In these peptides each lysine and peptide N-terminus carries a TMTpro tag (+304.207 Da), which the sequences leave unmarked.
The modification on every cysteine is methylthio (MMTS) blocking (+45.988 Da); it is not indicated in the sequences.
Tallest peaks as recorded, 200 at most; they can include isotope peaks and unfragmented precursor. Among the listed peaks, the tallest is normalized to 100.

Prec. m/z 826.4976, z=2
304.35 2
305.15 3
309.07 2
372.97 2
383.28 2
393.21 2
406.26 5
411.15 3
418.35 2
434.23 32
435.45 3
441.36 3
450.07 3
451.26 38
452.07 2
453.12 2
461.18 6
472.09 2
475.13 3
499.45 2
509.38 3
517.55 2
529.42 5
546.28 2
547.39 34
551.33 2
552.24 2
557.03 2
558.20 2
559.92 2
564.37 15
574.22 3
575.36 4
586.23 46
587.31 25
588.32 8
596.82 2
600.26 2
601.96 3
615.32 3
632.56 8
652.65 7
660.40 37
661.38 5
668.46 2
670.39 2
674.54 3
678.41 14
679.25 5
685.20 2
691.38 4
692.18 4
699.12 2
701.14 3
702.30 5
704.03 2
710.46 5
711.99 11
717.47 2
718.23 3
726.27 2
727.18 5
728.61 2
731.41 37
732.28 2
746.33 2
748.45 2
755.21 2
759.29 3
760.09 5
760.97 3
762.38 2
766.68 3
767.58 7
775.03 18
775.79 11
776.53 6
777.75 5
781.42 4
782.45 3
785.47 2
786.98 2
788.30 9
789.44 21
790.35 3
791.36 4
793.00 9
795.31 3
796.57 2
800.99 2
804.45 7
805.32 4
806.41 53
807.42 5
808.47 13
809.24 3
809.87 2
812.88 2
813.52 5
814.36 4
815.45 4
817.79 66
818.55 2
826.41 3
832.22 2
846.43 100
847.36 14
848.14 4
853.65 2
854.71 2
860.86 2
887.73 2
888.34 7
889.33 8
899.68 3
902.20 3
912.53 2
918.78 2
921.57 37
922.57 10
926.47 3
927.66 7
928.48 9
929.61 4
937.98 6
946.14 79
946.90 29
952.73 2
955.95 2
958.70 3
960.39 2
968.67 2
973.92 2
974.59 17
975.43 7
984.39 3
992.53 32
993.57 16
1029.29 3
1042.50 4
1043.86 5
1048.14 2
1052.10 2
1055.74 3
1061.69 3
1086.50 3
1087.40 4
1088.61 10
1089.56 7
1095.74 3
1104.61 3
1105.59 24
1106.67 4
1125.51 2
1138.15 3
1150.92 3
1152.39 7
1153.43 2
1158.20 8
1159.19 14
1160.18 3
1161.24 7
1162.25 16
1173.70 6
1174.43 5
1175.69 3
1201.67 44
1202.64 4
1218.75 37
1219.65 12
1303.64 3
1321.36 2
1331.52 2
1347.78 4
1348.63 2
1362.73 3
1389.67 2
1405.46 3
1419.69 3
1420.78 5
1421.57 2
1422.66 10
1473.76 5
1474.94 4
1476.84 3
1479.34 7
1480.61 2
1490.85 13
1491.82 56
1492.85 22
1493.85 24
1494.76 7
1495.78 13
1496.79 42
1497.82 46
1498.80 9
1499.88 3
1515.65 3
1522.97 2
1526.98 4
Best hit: ELLADQNLK (confidence 99%)
Modifications: only the fixed ones
Chemical formula: C61[13C]14H128N14[15N]4O22
Monoisotopic mass: 1650.9802 Da
Cleavages seen: 8 of 8
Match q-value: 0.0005
Protein match: Ribosomal RNA processing protein 1 homolog B (RRP1B, Q14684)
Protein positions: 183-191
Protein's organism: Homo sapiens
Order not fixed by the main ion series: none
What each peak is: a1 406.26, b1 434.23, y1 451.26, y1 isotope 452.07, b2 547.39, y2 564.37, b3 660.40, y3 678.41, y3 isotope 679.25, b4 731.41, b4 isotope 732.28, y4-17 789.44, y4-17 isotope 790.35, y4 806.41, y4 isotope 807.42, precursor-18^2+ 817.79, b5 846.43, b5 isotope 847.36, y5 921.57, y5 isotope 922.57, b6 974.59, y6 992.53, y6 isotope 993.57, b7 1088.61, b7 isotope 1089.56, y7 1105.59, y7 isotope 1106.67, b8 1201.67, b8 isotope 1202.64, y8 1218.75, y8 isotope 1219.65

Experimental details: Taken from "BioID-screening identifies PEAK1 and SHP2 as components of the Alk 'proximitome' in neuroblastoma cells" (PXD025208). Source species: Homo sapiens. Sample conditions: strain: neuroblastoma cell line expressing inducible ALK-BirA*; material: cells; extract: streptavidin pull-down of biotinylated proteins. Enzymatic digestion was performed using trypsin. Note that the data were acquired on Orbitrap Fusion Lumos with CID fragmentation. Fragment m/z values are accurate only to about 0.5.